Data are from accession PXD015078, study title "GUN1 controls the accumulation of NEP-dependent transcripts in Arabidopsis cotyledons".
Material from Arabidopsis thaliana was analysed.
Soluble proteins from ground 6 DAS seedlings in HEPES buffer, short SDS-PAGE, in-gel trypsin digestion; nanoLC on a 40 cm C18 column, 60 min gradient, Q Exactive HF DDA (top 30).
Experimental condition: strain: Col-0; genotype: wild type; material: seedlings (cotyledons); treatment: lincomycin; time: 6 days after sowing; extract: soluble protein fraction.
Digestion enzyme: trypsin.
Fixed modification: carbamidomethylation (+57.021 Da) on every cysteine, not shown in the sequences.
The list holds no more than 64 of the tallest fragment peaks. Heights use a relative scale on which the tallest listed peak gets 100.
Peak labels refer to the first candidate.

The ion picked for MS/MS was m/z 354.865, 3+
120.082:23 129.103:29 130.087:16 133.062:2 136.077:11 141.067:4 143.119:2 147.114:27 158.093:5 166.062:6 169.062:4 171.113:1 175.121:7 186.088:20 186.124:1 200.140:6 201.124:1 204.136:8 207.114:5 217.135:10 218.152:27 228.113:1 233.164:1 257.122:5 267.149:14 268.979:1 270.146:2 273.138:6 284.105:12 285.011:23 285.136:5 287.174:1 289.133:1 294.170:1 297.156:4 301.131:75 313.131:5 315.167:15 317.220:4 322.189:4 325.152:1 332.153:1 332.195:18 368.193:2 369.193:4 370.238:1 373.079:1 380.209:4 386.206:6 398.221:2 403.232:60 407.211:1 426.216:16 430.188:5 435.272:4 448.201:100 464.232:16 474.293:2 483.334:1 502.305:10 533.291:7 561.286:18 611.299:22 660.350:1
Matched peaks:
  448.20 b(3)
  301.13 b(2)
  403.23 y(4)
  129.10 y(1)-H2O
  147.11 y(1)
  218.15 y(2)
  120.08 F immonium
  186.09 int. AN
  561.29 b(4)
  332.20 y(3)
  130.09 y(1)-NH3
  315.17 y(3)-NH3
  136.08 Y immonium
  502.31 y(5)
  533.29 a(4)
  273.14 a(2)
  200.14 y(2)-H2O
  386.21 y(4)-NH3
  158.09 int. AN-CO
  285.14 int. HF
  430.19 b(3)-H2O
  398.22 int. HFL
  143.12 int. VA-CO
  660.35 b(5)
  201.12 y(2)-NH3
  171.11 int. VA
Proposed sequence: YHFLVANAK
Confidence: 99%
Other possibilities: -
Molecular formula: C51H75N13O12
Explained intensity: 71%
Cleavages seen: 7 of 8
Residues the ladder does not order: Y1-H2